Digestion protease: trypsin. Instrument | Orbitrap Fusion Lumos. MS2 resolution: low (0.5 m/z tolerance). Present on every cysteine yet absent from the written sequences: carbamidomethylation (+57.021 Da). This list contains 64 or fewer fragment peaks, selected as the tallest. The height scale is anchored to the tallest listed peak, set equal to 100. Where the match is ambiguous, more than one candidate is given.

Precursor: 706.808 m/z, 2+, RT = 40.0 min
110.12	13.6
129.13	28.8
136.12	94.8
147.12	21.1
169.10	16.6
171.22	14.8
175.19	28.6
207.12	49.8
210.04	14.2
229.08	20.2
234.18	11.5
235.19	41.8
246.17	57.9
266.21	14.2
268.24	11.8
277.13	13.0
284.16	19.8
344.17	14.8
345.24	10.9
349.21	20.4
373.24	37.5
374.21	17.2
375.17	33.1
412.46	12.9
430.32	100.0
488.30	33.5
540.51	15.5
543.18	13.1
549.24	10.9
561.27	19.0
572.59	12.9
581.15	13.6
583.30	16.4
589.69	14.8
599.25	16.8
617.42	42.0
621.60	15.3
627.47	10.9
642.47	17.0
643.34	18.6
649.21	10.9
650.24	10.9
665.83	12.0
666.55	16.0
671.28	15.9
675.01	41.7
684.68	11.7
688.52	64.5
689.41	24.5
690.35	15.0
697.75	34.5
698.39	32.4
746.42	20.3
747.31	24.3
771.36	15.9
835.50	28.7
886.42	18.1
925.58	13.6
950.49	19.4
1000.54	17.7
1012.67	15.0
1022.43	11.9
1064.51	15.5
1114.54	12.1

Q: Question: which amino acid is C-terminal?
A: The residue is arginine (R).

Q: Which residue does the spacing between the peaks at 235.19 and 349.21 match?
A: The residue mass of asparagine (N) is 114.04, which matches the gap of 114.02.

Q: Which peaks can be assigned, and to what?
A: y1 +R 175.19, y2 +A 246.17, y3 +E 375.17, y4 +L 488.30, y5 +E 617.42, y6 +A 688.52, y7 +M[Oxidation] 835.50, y8 +D 950.49, y9 +N 1064.51, b2 +YA 235.19, b3 +N 349.21, b5-NH3 561.27, a2 207.12, precursor-H2O++ 697.75, y6 M+1 689.41

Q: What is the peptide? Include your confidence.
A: YANNDM[Oxidation]AELEAR
Conf.: very high

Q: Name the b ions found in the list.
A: b2 and b3.

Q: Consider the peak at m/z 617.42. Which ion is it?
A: The peak at m/z 617.42 comes from y5, that is, the last 5 residues (ELEAR), charge 1+.

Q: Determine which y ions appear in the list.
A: y1, y2, y3, y4, y5, y6, y7, y8 and y9.

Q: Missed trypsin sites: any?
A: Count: 0.